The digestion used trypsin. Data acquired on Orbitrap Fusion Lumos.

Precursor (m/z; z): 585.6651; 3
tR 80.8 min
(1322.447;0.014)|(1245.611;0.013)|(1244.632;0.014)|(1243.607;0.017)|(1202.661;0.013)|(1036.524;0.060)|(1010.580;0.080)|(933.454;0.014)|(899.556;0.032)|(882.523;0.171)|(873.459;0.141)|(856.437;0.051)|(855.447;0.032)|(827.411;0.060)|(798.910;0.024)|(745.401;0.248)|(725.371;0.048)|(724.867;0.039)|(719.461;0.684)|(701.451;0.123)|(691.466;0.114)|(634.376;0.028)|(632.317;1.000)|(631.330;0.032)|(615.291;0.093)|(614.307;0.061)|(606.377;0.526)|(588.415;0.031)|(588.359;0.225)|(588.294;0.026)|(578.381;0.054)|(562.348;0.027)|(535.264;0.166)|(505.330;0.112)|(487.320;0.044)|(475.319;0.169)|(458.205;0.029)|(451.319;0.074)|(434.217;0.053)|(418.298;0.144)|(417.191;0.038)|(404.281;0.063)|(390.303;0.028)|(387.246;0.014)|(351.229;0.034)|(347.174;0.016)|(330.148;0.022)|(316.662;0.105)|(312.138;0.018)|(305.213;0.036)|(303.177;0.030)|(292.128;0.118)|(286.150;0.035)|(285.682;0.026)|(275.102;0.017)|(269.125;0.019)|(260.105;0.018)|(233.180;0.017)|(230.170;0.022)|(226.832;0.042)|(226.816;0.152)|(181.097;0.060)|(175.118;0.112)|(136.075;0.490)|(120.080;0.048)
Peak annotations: 175.118 = y(1) | 303.177 = y(2) | 434.217 = y(3) | 535.264 = y(4) | 632.317 = y(5) | 316.662 = y(5) 2+ | 745.401 = y(6) | 873.459 = y(7) | 1036.524 = y(8) | 418.298 = b(1) | 505.330 = b(2) | 606.377 = b(3) | 719.461 = b(4) | 882.523 = b(5) | 1010.580 = b(6) | 286.150 = y(2)-NH3 | 417.191 = y(3)-NH3 | 614.307 = y(5)-H2O | 615.291 = y(5)-NH3 | 855.447 = y(7)-H2O | 856.437 = y(7)-NH3 | 487.320 = b(2)-H2O | 701.451 = b(4)-H2O | 390.303 = a(1) | 578.381 = a(3) | 691.466 = a(4) | 260.105 = internal-MQ | 292.128 = internal-YQ | 312.138 = internal-PTM-H2O | 330.148 = internal-PTM | 458.205 = internal-PTMQ | 136.075 = immonium Y | 305.213 = whole tag
Possible peptides:
1) (tmtpro)-LSTLYQLPTMQR 0.99
Molecular formula: C72[13C]7H132N18[15N]2O22S
Theoretical neutral mass: 1753.9721 Da
Precursor mass error: +0.8 ppm
Intensity explained: 78%
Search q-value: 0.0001
Residues the ladder does not order: none